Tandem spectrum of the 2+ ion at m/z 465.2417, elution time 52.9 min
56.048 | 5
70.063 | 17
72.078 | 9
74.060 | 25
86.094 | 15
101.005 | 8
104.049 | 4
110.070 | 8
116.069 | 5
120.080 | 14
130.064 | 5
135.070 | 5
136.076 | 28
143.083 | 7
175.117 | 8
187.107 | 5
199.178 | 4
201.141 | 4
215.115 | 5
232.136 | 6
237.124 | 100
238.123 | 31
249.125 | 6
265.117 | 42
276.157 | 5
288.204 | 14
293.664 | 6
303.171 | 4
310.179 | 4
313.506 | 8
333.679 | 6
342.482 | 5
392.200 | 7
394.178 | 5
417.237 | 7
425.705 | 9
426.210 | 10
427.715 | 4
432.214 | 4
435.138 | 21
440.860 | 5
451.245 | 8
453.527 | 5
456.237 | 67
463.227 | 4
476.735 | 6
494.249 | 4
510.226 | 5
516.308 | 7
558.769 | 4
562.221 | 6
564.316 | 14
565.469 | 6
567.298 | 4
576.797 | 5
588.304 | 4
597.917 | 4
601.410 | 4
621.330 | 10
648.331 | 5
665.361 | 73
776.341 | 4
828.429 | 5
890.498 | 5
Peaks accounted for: 175.117 y1, 288.204 y2, 564.316 y4, 665.361 y5, 828.429 y6, 265.117 b2, 648.331 y5-NH3, 74.060 a1, 237.124 a2, 456.237 precursor-H2O++, 249.125 int(TF), 86.094 Imm-L/I, 120.080 Imm-F, 136.076 Imm-Y
Best hit: TYTFELR, probability 95%
PTMs: none; Calculated monoisotopic mass: 928.4654 Da; Matched intensity: 56%; Cleavages seen: 5 of 6; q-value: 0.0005; Precursor neutral mass: 928.469 Da; Residues the ladder does not order: F4-E5

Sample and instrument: Taxon: Haloferax mediterranei ATCC 33500. The sample: strain: R-4 (ATCC 33500); material: membrane fraction (detergent micelles); genotype: wild type; treatment: anaerobic with 50 mM nitrate (denitrifying); time: 6 days anaerobic incubation; medium: 20% salt water with 0.5% yeast extract; extract: Triton X-100 solubilised membrane proteins; method: reversed-phase peptide LC, positive ESI QTOF, Auto MS/MS. The digest was prepared with trypsin. Fragmentation was done with CID.